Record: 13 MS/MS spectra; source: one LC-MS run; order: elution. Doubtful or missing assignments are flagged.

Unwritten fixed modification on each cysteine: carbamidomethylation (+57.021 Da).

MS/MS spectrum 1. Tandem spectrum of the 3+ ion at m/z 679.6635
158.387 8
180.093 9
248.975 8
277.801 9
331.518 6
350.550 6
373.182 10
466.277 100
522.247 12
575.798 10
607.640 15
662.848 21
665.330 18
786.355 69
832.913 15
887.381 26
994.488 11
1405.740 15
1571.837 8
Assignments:
b3 373.182
y4 466.277
b9++ 522.247
y10++ 575.798
y16+++ 607.640
b14++ 786.355
y15++ 832.913
b8 887.381
y9 994.488
Potential peptides:
#1 TDRPSNTDRPSNTEPPPR (prob. 0.60)

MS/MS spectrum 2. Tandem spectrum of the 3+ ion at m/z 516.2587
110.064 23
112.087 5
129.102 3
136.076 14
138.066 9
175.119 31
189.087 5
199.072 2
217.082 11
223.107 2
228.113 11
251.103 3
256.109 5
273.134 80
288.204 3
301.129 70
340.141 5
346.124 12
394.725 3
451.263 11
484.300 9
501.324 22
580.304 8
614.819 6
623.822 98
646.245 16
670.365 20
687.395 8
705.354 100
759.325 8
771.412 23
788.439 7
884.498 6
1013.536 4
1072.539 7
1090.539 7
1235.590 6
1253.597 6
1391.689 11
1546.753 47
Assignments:
R-NH3 immonium 112.087
Y immonium 136.076
y1 175.119
SE-CO internal 189.087
SE-H2O internal 199.072
SE internal 217.082
YS-CO internal 223.107
YS internal 251.103
a2 273.134
b2 301.129
SEE internal 346.124
y7++ 394.725
y8++ 451.263
y4-NH3 484.300
y4 501.324
y10++ 580.304
y11-H2O++ 614.819
y11++ 623.822
b5 646.245
y6-NH3 670.365
y6 687.395
y12++ 705.354
b6 759.325
y7-NH3 771.412
y7 788.439
y8-NH3 884.498
y9-NH3 1013.536
y12-H2O 1391.689
prec 1546.753
Potential peptides:
#1 HYSEELTGEGIRR (prob. 0.99)
Chemical formula: C65H103N21O23
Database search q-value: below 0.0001
Protein: NADP-dependent oxidoreductase domain-containing protein (SMACR_02410, A0A8S8ZJG0)

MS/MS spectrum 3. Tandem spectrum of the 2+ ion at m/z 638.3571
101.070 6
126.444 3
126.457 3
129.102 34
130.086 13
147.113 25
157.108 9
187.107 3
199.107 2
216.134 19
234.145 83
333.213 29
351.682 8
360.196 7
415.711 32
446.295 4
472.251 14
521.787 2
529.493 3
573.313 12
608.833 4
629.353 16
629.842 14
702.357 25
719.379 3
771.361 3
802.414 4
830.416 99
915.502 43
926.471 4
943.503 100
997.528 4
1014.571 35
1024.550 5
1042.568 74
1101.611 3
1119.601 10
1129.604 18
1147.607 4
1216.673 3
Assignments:
Q immonium 101.070
y1-H2O 129.102
y1-NH3 130.086
y1 147.113
VS internal 187.107
y2-H2O 216.134
y2 234.145
y3 333.213
b6++ 351.682
b7++ 415.711
y4 446.295
b8++ 472.251
b9++ 521.787
b5 573.313
prec-H2O++ 629.353
prec-NH3++ 629.842
b6 702.357
b7 830.416
a8 915.502
b8-NH3 926.471
b8 943.503
a9 1014.571
b9-H2O 1024.550
b9 1042.568
a10 1101.611
y10 1119.601
b10 1129.604
Potential peptides:
#1 RPFTAEQIVSK (prob. 0.99)
Chemical formula: C57H94N16O17
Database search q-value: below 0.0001
Protein: Isocitrate lyase (SMACR_04370, A0A8S8ZJP5)

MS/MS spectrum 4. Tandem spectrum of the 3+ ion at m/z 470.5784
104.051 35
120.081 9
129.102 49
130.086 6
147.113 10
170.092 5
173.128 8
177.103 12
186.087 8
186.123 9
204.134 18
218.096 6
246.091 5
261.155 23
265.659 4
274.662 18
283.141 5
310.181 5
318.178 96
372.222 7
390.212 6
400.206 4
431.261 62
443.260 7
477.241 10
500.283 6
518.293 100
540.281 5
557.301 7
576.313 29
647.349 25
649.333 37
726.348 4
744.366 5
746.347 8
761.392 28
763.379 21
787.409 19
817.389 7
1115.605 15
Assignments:
M immonium 104.051
F immonium 120.081
y1-H2O 129.102
y1-NH3 130.086
y1 147.113
a2 177.103
AN internal 186.087
y2-H2O 186.123
y2 204.134
NM-CO internal 218.096
NM internal 246.091
y3 261.155
y4 318.178
KGSV internal 372.222
b4 390.212
y5 431.261
b5 477.241
y6-H2O 500.283
y6 518.293
b6 576.313
b7 647.349
y7 649.333
b8-NH3 744.366
y8-NH3 746.347
b8 761.392
y8 763.379
y9-NH3 817.389
Potential peptides:
#1 GFKGSVANMSLGGGK (prob. 0.99)
Chemical formula: C60H100N18O19S
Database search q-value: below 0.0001
Protein: Uncharacterized protein (SMACR_01351, A0A8S8ZR45)

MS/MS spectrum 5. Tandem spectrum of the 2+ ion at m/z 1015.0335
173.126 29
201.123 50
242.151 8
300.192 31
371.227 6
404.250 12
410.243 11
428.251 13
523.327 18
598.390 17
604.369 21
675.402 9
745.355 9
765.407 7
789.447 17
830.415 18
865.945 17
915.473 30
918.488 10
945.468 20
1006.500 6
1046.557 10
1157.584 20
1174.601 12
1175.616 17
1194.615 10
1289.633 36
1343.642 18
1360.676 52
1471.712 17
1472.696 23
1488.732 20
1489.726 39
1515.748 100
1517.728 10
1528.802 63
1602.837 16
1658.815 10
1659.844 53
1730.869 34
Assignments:
a2 173.126
b2 201.123
LQ internal 242.151
b3 300.192
b4 371.227
y3 404.250
b5-H2O 410.243
b5 428.251
b6-H2O 523.327
y5 604.369
y6 675.402
y7 789.447
y8 918.488
y9 1046.557
y10-NH3 1157.584
y10 1174.601
y11 1289.633
y12-NH3 1343.642
y12 1360.676
y13-NH3 1471.712
y13 1488.732
y15 1658.815
Potential peptides:
#1 TVVAGLQADQQENASLKEK (prob. 0.99)
Chemical formula: C85H145N25O32
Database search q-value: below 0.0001
Protein: EDE1 protein (SMACR_08160, A0A8S8ZCT8)

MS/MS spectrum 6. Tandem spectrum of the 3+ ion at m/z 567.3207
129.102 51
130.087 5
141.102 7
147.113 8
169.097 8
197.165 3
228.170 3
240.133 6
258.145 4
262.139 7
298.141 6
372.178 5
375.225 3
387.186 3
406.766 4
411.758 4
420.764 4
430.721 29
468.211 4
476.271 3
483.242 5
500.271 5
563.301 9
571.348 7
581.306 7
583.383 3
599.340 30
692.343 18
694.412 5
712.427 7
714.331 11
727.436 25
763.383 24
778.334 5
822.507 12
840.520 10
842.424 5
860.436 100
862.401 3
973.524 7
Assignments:
y1-H2O 129.102
y1-NH3 130.087
PA-CO internal 141.102
y1 147.113
PA internal 169.097
VK internal 228.170
b2-H2O 240.133
b2 258.145
y2 262.139
PAE internal 298.141
EEL internal 372.178
y3 375.225
b3 387.186
b7-H2O++ 411.758
b7++ 420.764
y8++ 430.721
y4 476.271
b4-NH3 483.242
b4 500.271
y5 563.301
a5 571.348
b5 599.340
y6 692.343
b6 727.436
y7 763.383
b7-H2O 822.507
b7 840.520
y8-H2O 842.424
y8 860.436
y9 973.524
Potential peptides:
#1 KEELVKIPAESTLDK (prob. 0.99)
Chemical formula: C75H130N18O26
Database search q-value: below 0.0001
Protein: Protein SDS23 (SMACR_03525, A0A8S9A3Z6)

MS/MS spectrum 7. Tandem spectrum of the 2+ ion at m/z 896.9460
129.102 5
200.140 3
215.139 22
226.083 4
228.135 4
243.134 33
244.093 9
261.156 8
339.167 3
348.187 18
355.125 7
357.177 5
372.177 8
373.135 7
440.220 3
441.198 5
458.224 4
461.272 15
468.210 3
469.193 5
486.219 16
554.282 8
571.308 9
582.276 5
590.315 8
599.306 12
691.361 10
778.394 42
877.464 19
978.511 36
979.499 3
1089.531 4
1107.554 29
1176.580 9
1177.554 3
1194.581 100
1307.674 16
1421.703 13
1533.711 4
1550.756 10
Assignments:
y1-H2O 129.102
NL-CO internal 200.140
a2 215.139
EN-H2O internal 226.083
NL internal 228.135
b2 243.134
EN internal 244.093
y2 261.156
ENL-H2O internal 339.167
y3 348.187
EEN-H2O internal 355.125
ENL internal 357.177
b3 372.177
EEN internal 373.135
a4 458.224
y4 461.272
b4-H2O 468.210
b4-NH3 469.193
b4 486.219
y10++ 554.282
a5 571.308
b5-NH3 582.276
y5 590.315
b5 599.306
y6 691.361
y7 778.394
y8 877.464
y9 978.511
y10 1107.554
y11-H2O 1176.580
y11-NH3 1177.554
y11 1194.581
y12 1307.674
y13 1421.703
y14 1550.756
Potential peptides:
#1 LEENLSETVSTELSNK (prob. 0.99)
Chemical formula: C74H125N19O32
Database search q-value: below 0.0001
Protein: Hemerythrin-like domain-containing protein (SMACR_12124, A0A8S8ZZ56)

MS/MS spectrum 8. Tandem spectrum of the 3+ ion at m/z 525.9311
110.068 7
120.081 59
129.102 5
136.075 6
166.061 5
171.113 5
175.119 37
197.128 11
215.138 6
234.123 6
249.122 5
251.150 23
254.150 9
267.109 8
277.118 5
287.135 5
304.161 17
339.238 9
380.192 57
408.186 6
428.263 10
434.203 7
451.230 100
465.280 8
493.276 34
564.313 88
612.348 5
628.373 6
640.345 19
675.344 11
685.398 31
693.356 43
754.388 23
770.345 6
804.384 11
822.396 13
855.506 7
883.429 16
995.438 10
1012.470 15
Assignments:
F immonium 120.081
y1 175.119
FE-CO internal 249.122
b2 251.150
HE internal 267.109
FE internal 277.118
y2-NH3 287.135
y2 304.161
b3 380.192
y3-NH3 434.203
y3 451.230
a4 465.280
b4 493.276
y4 564.313
a5 612.348
b5 640.345
y5-H2O 675.344
y5 693.356
b6 754.388
y6-H2O 804.384
y6 822.396
b7 883.429
b8-NH3 995.438
b8 1012.470
Potential peptides:
#1 IHEIFNEEIFER (prob. 0.99)
Chemical formula: C72H106N18O22
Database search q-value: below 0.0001
Protein: Adenylosuccinate synthetase (SMACR_09309, A0A8S8ZKW7)

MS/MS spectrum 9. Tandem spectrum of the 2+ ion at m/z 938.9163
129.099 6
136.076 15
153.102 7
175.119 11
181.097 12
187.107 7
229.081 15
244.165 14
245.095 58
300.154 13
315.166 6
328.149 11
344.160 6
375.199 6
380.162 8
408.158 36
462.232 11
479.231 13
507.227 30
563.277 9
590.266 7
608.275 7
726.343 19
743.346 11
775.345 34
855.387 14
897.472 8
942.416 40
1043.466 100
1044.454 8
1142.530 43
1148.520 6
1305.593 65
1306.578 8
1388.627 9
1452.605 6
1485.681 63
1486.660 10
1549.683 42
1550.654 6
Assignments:
Y immonium 136.076
y1 175.119
b2 229.081
PM[Oxidation] internal 245.095
a3 300.154
b3 328.149
y3 375.199
PM[Oxidation]Y internal 408.158
y4 462.232
VPM[Oxidation]Y internal 507.227
y5 563.277
PM[Oxidation]YVT internal 608.275
y6 726.343
y13-CH4SO++ 743.346
y13++ 775.345
y7 855.387
y8 942.416
y9 1043.466
y10 1142.530
y11 1305.593
y12-CH4SO 1388.627
y13-CH4SO 1485.681
y13 1549.683
Potential peptides:
#1 [Acetyl]-ADVPM[Oxidation]YVTSEYTSAER (prob. 0.99)
Chemical formula: C80H121N19O31S
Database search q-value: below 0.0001
Protein: CAP-Gly domain-containing protein (SMACR_02414, A0A8S8ZE01)

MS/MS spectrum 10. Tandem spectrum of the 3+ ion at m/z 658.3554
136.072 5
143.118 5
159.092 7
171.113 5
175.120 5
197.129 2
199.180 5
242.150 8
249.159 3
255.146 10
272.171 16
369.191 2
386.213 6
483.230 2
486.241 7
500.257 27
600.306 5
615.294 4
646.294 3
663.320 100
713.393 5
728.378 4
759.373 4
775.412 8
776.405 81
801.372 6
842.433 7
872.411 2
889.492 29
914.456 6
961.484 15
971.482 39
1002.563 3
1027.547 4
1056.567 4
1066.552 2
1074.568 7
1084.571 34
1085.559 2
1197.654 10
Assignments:
a2 143.118
W immonium 159.092
b2 171.113
y1 175.120
y2-NH3 255.146
y2 272.171
y3-NH3 369.191
y3 386.213
y4-NH3 483.230
b8++ 486.241
y4 500.257
b5 600.306
y5-NH3 646.294
y5 663.320
b6 713.393
y6-NH3 759.373
y6 776.405
b7 842.433
y7 889.492
b8 971.482
y8 1002.563
a9 1056.567
b9-H2O 1066.552
b9 1084.571
b10 1197.654
Potential peptides:
#1 VAWKDIEELLLYNNPR (prob. 0.99)
Chemical formula: C91H141N23O26
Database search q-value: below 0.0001
Protein: UNC-45/Cro1/She4 central domain-containing protein (SMACR_08804, A0A8S8ZGG1)

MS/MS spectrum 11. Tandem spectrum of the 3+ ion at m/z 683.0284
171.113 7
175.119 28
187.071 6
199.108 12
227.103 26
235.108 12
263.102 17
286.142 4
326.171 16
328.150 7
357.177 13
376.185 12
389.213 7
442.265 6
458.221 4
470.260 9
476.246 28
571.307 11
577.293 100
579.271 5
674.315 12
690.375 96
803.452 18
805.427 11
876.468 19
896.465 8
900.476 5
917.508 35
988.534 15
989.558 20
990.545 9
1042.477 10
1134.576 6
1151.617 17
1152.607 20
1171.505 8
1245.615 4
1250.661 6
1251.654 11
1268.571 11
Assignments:
LG internal 171.113
y1 175.119
b2 187.071
TP internal 199.108
PE internal 227.103
YA internal 235.108
PEV internal 326.171
TPE internal 328.150
b4 357.177
y3 389.213
a5 442.265
b5 470.260
y4 476.246
b6 571.307
y5 577.293
PEVYAN internal 674.315
y6 690.375
y7 803.452
b9 896.465
y8-NH3 900.476
y8 917.508
y9 988.534
y10-NH3 1134.576
y10 1151.617
y11 1250.661
Potential peptides:
#1 ADLGLTPEVYANLLTSVDR (prob. 0.99)
Chemical formula: C90H147N23O31
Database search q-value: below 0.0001
Protein: Carrier domain-containing protein (SMACR_07671, A0A8S9A141)

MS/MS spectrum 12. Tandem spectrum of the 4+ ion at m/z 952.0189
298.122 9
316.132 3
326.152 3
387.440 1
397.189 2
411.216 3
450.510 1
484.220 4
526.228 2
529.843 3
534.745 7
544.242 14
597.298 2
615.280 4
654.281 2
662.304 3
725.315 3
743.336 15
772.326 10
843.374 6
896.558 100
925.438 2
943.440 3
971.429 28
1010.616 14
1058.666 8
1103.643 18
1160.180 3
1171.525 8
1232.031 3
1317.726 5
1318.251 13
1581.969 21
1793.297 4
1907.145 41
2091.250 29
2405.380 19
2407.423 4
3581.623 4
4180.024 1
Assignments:
PMS internal 316.132
PPM internal 326.152
PPMA internal 397.189
PPMAS internal 484.220
y9++ 529.843
PMSLD internal 544.242
b6 597.298
y16++ 896.558
b10-H2O 925.438
b10 943.440
y18++ 1010.616
y9 1058.666
y20++ 1103.643
y21++ 1160.180
b12 1171.525
y24++ 1317.726
y14 1581.969
y17 1907.145
y19 2091.250
Potential peptides:
#1 SLPPMASSTAPMPMSLDAIDPIPALELPPPIIPLRR (prob. 0.90)
Chemical formula: C172H286N42O48S3
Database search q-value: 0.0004
Protein: Ankyrin repeat protein nuc-2 (SMACR_06722, A0A8S8ZSB0)

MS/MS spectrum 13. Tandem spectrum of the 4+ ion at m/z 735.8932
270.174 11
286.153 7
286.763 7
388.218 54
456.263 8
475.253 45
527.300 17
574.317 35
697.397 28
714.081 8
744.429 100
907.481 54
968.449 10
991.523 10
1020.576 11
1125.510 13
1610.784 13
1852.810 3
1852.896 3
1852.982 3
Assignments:
VW internal 286.153
y4 388.218
b4 456.263
y5 475.253
b5 527.300
y6 574.317
b7 697.397
y8 744.429
y9 907.481
y10 1020.576
Potential peptides:
#1 AVVWAGLPSQENGNALVDVLYGLVSPSGK (prob. 0.90)
Chemical formula: C133H210N34O41
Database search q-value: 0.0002
Protein: Beta-glucosidase cel3A (SMACR_05638, A0A8S8ZIP8)

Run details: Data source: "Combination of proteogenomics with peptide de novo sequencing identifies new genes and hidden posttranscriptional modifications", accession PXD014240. organism=Sordaria macrospora. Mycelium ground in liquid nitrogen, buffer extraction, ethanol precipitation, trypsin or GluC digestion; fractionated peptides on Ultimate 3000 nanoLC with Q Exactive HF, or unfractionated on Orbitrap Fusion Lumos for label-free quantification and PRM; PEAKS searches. Sample conditions: strain: R19027 (wild type); genotype: wild type; genome: PRJNA391581; material: mycelium; time: 7 days; medium: BMM liquid medium; method: trypsin digestion, pH 8. The proteins were cleaved with trypsin.